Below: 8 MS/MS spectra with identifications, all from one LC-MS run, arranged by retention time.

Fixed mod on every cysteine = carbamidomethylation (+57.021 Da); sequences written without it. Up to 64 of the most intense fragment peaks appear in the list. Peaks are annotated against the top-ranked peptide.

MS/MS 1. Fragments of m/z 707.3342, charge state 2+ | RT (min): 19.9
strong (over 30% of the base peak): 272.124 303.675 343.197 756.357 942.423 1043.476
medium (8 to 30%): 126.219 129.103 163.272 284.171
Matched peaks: 284.171 [y2 +HK]; 756.357 [y7]; 942.423 [y9 +GE]; 1043.476 [y10 +T]; 272.124 [b3 +VDG]; 129.103 [y1-H2O]
Rank 1: VDGVTGESADAQHK - 90%
Modifications: none
Precursor error: +0.5 ppm
Bonds covered: 5 of 13
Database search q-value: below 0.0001

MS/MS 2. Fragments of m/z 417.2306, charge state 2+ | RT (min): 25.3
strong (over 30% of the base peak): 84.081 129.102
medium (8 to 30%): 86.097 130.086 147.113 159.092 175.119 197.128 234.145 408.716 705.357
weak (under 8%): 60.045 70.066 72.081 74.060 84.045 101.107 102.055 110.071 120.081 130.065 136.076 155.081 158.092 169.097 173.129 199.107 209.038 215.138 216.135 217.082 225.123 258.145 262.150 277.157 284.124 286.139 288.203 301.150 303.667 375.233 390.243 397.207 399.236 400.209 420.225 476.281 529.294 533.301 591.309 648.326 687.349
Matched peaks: 147.113 [y1 +K]; 234.145 [y2 +S]; 420.225 [y3 +W]; 533.301 [y4 +L]; 648.326 [y5 +D]; 705.357 [y6 +G]; 301.150 [b3 +KGD]; 687.349 [b6 +LWS]; 129.102 [y1-H2O]; 130.086 [y1-NH3]; 216.135 [y2-H2O]; 169.097 [b2-NH3]; 284.124 [b3-NH3]; 397.207 [b4-NH3]; 199.107 [b4-NH3++]; 101.107 [a1]; 408.716 [precursor-NH3++]; 286.139 [internal GDL]; 60.045 [imm S]; 84.081 [imm K-NH3]; 86.097 [imm L/I]; 159.092 [imm W]
Rank 1: KGDLWSK - 99%
Modifications: none
Precursor error: +2.8 ppm
Bonds covered: 6 of 6
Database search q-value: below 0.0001

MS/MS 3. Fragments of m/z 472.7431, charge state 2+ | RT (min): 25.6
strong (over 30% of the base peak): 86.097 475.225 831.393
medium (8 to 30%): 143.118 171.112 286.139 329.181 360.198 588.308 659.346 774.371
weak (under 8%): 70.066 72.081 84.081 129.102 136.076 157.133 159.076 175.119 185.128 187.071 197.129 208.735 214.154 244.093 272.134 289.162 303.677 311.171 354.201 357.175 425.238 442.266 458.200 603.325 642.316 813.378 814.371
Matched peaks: 175.119 [y1 +R]; 289.162 [y2 +N]; 360.198 [y3 +A]; 475.225 [y4 +D]; 588.308 [y5 +L]; 659.346 [y6 +A]; 774.371 [y7 +D]; 831.393 [y8 +G]; 171.112 [b2 +LG]; 286.139 [b3 +D]; 357.175 [b4 +A]; 272.134 [y2-NH3]; 458.200 [y4-NH3]; 642.316 [y6-NH3]; 813.378 [y8-H2O]; 814.371 [y8-NH3]; 143.118 [a2]; 329.181 [a4]; 157.133 [internal AL-CO]; 159.076 [internal DA-CO]; 185.128 [internal AL]; 187.071 [internal DA]; 244.093 [internal GDA]; 86.097 [imm L/I]
Rank 1: LGDALDANR - 99%
Modifications: none
Precursor error: -0.7 ppm
Bonds covered: 8 of 8
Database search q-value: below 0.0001

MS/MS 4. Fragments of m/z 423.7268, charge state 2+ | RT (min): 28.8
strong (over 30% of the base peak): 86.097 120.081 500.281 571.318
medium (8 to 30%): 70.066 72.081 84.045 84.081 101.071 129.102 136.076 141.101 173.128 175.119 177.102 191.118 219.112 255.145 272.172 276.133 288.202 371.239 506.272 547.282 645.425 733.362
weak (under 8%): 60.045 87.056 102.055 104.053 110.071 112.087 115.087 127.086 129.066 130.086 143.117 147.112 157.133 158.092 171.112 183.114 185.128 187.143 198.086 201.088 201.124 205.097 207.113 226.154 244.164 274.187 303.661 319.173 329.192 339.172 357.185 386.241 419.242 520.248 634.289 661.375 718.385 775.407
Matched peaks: 175.119 [y1 +R]; 272.172 [y2 +P]; 371.239 [y3 +V]; 500.281 [y4 +E]; 571.318 [y5 +A]; 718.385 [y6 +F]; 775.407 [y7 +G]; 129.066 [b2 +AG]; 276.133 [b3 +F]; 158.092 [y1-NH3]; 255.145 [y2-NH3]; 101.071 [a2]; 177.102 [internal GF-CO]; 191.118 [internal FA-CO]; 201.088 [internal AE]; 205.097 [internal GF]; 219.112 [internal FA]; 70.066 [imm P]; 72.081 [imm V]; 84.045 [imm E-H2O]; 102.055 [imm E]; 112.087 [imm R-NH3]; 120.081 [imm F]
Rank 1: AGFAEVPR - 99%
Modifications: none
Precursor error: -0.6 ppm
Bonds covered: 7 of 7
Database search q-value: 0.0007

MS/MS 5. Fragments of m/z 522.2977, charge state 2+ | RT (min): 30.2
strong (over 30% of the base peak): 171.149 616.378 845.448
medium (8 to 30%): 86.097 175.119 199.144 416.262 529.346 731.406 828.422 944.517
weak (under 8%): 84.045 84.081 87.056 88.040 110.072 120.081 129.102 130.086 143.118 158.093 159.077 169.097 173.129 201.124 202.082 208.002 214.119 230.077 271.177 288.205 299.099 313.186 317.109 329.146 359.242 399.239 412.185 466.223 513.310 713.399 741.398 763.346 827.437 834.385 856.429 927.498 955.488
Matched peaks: 175.119 [y1 +R]; 288.205 [y2 +L]; 359.242 [y3 +A]; 416.262 [y4 +G]; 529.346 [y5 +L]; 616.378 [y6 +S]; 731.406 [y7 +D]; 845.448 [y8 +N]; 944.517 [y9 +V]; 199.144 [b2 +VV]; 313.186 [b3 +N]; 158.093 [y1-NH3]; 271.177 [y2-NH3]; 399.239 [y4-NH3]; 713.399 [y7-H2O]; 827.437 [y8-H2O]; 828.422 [y8-NH3]; 927.498 [y9-NH3]; 171.149 [a2]; 173.129 [internal SL-CO]; 201.124 [internal SL]; 202.082 [internal ND-CO]; 214.119 [internal VN]; 230.077 [internal ND]; 299.099 [internal NDS-H2O]; 317.109 [internal NDS]; 329.146 [internal VND]; 86.097 [imm L/I]; 87.056 [imm N]; 88.040 [imm D]
Rank 1: VVNDSLGALR - 99%
Modifications: none
Precursor error: +3.6 ppm
Bonds covered: 9 of 9
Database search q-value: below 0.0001

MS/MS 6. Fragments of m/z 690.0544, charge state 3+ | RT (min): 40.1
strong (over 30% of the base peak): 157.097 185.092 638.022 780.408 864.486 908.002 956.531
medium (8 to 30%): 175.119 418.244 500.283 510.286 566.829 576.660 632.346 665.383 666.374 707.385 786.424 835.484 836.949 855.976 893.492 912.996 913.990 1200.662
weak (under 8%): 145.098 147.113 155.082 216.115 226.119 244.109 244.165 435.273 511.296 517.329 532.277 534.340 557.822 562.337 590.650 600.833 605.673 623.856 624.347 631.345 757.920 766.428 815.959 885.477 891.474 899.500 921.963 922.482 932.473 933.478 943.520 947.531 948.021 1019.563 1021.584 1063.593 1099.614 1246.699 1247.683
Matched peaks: 175.119 [y1 +R]; 435.273 [y3 +IF]; 534.340 [y4 +V]; 665.383 [y5 +M]; 780.408 [y6 +D]; 893.492 [y7 +I]; 1021.584 [y8 +K]; 511.296 [y8++]; 1246.699 [y10 +PQ]; 623.856 [y10++]; 766.428 [y12++ +RE]; 815.959 [y13++ +V]; 864.486 [y14++ +P]; 908.002 [y15++ +S]; 605.673 [y15+++]; 956.531 [y16++ +P]; 638.022 [y16+++]; 157.097 [b2 +GV]; 418.244 [y3-NH3]; 855.976 [y14-NH3++]; 948.021 [y16-NH3++]; 185.092 [internal PS]; 226.119 [internal PQ]; 707.385 [internal PVREPQ]
Rank 1: GVPSPVREPQKIDMVIFR - 99%
Modifications: none
Precursor error: +5.5 ppm
Bonds covered: 13 of 17
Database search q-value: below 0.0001

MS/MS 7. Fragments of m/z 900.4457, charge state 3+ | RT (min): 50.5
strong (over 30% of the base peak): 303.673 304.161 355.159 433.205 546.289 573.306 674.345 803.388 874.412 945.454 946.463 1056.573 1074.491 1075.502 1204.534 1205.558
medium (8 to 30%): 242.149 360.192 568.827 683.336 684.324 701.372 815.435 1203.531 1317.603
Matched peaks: 304.161 [y2 +ER]; 433.205 [y3 +E]; 546.289 [y4 +I]; 674.345 [y5 +Q]; 803.388 [y6 +E]; 874.412 [y7 +A]; 945.454 [y8 +A]; 1074.491 [y9 +E]; 1203.531 [y10 +E]; 360.192 [b3 +IVM(ox)]; 573.306 [b5 +NV]; 701.372 [b6 +Q]; 242.149 [internal QI]; 355.159 [internal PEQ]; 946.463 [y8 13C]; 1075.502 [y9 13C]
Rank 1: IVM(ox)NVQIQSPEQLEEAAEQIEER - 99%
Modifications: oxidation on M3
Precursor error: +1.2 ppm
Bonds covered: 12 of 22
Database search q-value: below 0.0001

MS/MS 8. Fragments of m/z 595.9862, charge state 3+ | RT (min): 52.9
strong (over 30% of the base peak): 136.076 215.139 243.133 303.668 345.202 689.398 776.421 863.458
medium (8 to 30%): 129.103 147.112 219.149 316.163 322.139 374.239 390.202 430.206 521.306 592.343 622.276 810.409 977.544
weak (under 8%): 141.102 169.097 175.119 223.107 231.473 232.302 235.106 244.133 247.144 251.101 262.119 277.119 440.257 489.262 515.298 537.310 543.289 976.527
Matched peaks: 147.112 [y1 +K]; 374.239 [y3 +NI]; 521.306 [y4 +F]; 592.343 [y5 +A]; 689.398 [y6 +P]; 345.202 [y6++]; 776.421 [y7 +S]; 863.458 [y8 +S]; 976.527 [y9 +L]; 243.133 [b2 +LE]; 390.202 [b3 +F]; 489.262 [b4 +V]; 810.409 [b7 +SYA]; 129.103 [y1-H2O]; 515.298 [y10-H2O++]; 215.139 [a2]; 141.102 [internal PA-CO]; 169.097 [internal PA]; 219.149 [internal FV-CO]; 223.107 [internal SY-CO]; 235.106 [internal YA]; 247.144 [internal FV]; 251.101 [internal SY]; 262.119 [internal FN]; 277.119 [internal EF]; 316.163 [internal PAF]; 322.139 [internal SYA]; 430.206 [internal PAFN]; 543.289 [internal PAFNI]; 136.076 [imm Y]
Rank 1: LEFVSYALSSPAFNIK - 99%
Modifications: none
Precursor error: +1.1 ppm
Bonds covered: 11 of 15
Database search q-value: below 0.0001

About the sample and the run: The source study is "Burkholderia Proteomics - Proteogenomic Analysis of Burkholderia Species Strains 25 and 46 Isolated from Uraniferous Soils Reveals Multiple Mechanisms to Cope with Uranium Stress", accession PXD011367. In terms of species, the sample is from Burkholderia sp. H5.7(2011). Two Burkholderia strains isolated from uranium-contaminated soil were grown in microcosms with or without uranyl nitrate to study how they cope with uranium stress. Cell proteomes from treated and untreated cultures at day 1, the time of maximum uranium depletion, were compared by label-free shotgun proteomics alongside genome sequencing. Sample conditions: strain: SRS-46; genome: SAMN08567954; material: cells; treatment: untreated (no uranium); dose: 0 µM uranium; time: 1 day; medium: 4 M medium with 0.04% yeast extract. Digestion protease: trypsin. Spectrometer: Q Exactive.